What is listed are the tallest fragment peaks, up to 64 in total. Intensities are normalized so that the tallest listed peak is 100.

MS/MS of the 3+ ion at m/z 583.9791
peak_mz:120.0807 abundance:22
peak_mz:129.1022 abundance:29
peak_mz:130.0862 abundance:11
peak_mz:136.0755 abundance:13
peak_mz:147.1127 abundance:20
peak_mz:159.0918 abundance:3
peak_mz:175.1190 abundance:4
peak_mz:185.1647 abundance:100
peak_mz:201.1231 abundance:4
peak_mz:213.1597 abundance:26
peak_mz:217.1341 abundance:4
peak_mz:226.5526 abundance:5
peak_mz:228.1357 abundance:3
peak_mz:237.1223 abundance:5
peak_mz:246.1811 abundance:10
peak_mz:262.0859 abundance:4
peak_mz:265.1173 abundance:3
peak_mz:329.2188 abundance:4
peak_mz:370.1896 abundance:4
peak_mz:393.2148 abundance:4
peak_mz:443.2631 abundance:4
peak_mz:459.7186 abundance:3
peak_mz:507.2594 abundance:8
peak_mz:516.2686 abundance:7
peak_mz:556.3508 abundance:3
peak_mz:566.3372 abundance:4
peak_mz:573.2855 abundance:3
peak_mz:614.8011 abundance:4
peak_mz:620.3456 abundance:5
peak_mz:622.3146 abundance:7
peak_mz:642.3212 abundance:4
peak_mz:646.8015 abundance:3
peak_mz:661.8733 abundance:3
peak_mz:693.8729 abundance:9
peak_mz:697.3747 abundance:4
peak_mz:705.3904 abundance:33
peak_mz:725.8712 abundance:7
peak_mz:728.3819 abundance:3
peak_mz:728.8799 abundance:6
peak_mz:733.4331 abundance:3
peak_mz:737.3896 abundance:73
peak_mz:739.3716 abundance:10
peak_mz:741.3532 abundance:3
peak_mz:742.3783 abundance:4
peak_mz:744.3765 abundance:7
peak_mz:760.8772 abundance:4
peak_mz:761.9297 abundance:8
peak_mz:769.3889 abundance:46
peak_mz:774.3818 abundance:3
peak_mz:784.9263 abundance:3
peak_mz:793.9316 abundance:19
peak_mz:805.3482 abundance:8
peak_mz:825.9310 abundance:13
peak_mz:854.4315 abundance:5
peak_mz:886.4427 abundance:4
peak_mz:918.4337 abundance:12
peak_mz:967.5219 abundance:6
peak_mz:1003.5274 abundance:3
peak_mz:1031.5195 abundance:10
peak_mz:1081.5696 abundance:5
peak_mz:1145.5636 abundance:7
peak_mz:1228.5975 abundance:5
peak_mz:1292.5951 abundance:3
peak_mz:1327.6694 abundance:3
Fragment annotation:
147.1127 → y1 +K
246.1811 → y2 +V
393.2148 → y3 +M(+15.99)
507.2594 → y4 +N
620.3456 → y5 +I
733.4331 → y6 +I
566.3372 → y9²⁺ +RLE
725.8712 → y12²⁺ +GM(+15.99)D
769.3889 → y13²⁺ +S
825.9310 → y14²⁺ +L
213.1597 → b2 +VL
129.1022 → y1-H2O
130.0862 → y1-NH3
329.2188 → y3-CH4SO
443.2631 → y4-CH4SO
693.8729 → y12-CH4SO²⁺
737.3896 → y13-CH4SO²⁺
760.8772 → y13-NH3²⁺
793.9316 → y14-CH4SO²⁺
185.1647 → a2
201.1231 → int LS
228.1357 → int IN
262.0859 → int NM(+15.99)
Ranked matches:
- VLSGM(+15.99)DRLEIINM(+15.99)VK: confident
Modifications: oxidation on M5 and oxidation on M13; Chemical formula: C74H132N20O24S2; Theoretical neutral mass: 1748.9165 Da; Error: -0.6 ppm; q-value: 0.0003; Source protein: NADH:ubiquinone oxidoreductase, NADH-binding (51 kD) subunit (Ferpe_0861, H9UBT2); Species: Fervidobacterium pennivorans; Measured neutral mass: 1748.915 Da; Stretches of unproven order: G4-D6, R7-E9

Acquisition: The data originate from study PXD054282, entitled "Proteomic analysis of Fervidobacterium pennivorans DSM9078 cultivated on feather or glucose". The sample under study is from Fervidobacterium pennivorans DSM 9078. The sample: strain: DSM 9078; genome: CP003260. Protein digestion was performed with trypsin. Measured on Orbitrap Exploris 480.